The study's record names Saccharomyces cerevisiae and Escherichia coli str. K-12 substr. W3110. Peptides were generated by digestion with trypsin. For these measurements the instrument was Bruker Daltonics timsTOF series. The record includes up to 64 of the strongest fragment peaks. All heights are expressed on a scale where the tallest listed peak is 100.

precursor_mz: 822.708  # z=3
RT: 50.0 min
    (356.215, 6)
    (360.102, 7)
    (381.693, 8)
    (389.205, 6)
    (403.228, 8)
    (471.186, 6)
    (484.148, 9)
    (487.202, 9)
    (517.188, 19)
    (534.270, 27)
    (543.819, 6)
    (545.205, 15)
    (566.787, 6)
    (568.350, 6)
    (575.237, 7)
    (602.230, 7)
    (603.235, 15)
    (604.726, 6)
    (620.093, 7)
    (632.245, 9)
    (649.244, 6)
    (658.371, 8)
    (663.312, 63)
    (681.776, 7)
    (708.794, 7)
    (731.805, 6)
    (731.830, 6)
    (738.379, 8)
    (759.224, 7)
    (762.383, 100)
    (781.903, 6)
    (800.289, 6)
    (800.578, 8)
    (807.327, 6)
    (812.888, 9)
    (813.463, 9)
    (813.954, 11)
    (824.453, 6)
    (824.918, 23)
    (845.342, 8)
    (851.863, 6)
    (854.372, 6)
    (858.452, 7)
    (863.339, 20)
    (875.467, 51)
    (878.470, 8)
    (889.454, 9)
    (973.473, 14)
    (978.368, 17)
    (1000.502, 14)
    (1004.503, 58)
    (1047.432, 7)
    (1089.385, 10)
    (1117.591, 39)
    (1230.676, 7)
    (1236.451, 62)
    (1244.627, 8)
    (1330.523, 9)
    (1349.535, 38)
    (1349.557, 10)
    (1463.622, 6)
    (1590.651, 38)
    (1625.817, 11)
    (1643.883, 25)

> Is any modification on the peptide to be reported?
Yes. The peptide carries the following: carbamidomethylation on C3.

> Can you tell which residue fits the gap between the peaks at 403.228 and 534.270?
The spacing comes out at 131.042. That corresponds to methionine (M), residue mass 131.040.

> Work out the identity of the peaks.
356.215 internal ELL; 360.102 internal DDE; 381.693 y6^2; 403.228 y3; 487.202 internal DEEL; 534.270 y4; 545.205 b9-H2O^2; 649.244 b5; 663.312 y5; 731.805 b12^2; 762.383 y6; 863.339 b7; 875.467 y7; 978.368 b8; 1004.503 y8; 1117.591 y9; 1230.676 y10; 1236.451 b10; 1349.535 b11

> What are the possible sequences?
NKC[Carbamidomethyl]DMVDDEELLELVEMEVR
Estimated probability: 0.99

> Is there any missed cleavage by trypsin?
1: after K2.

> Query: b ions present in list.
b5, b7, b8, b10, b11 and b12.